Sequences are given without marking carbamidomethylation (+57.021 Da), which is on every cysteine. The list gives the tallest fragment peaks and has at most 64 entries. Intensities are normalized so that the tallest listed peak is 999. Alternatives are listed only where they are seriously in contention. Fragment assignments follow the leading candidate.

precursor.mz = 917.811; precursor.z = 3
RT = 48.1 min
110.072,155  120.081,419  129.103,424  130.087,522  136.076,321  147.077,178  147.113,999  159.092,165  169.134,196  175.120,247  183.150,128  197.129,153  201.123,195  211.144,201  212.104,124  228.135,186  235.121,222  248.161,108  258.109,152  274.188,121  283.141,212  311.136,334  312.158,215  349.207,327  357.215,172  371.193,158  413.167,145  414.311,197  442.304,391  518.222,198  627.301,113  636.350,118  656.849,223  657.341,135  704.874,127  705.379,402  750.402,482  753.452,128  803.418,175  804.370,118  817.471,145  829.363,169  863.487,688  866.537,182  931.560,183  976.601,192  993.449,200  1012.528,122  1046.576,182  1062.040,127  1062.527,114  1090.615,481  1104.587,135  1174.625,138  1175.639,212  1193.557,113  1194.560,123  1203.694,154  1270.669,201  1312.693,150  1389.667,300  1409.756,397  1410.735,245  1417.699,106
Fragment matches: 147.113 = y1, 248.161 = y2, 349.207 = y3, 750.402 = y7, 863.487 = y8, 1090.615 = y10, 1203.694 = y11, 442.304 = b4, 753.452 = b7, 866.537 = b8, 1270.669 = b12, 1417.699 = b13, 129.103 = y1-18, 130.087 = y1-17, 414.311 = a4, 312.158 = PVD internal, 627.301 = PVDISD internal
Plausible peptides: {"KISIPVDISDSDM[+15.9949]MLNIINSSITTK": "high, 90%", "KISIPVDISDSDMM[+15.9949]LNIINSSITTK": "very low, 10%"}
Modifications: oxidation on M13
Formula: C117H203N29O42S2
Monoisotopic mass: 2750.4082 Da
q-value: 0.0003
Protein's organism: Homo sapiens
Measured neutral mass: 2750.411 Da
Order not shown by the fragments: K1-I4, P5-D7, S9-D12, N16-I17, N19-I22

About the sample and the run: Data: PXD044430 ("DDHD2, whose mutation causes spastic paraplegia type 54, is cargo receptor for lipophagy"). The sample was obtained from Homo sapiens. The study sought to define the protein interaction partners of DDHD2, whose mutation causes spastic paraplegia type 54. FLAG-tagged DDHD2 was transiently expressed in 293T cells treated with oleic acid, immunoprecipitated with anti-FLAG beads, and the co-purified proteins were identified by mass spectrometry. The sample: strain: 293T; material: cell lysate; genotype: FLAG-DDHD2 overexpression; treatment: oleic acid; extract: anti-FLAG immunoprecipitation. Proteins were digested with trypsin. MS/MS on Orbitrap Fusion Lumos, fragmentation by HCD.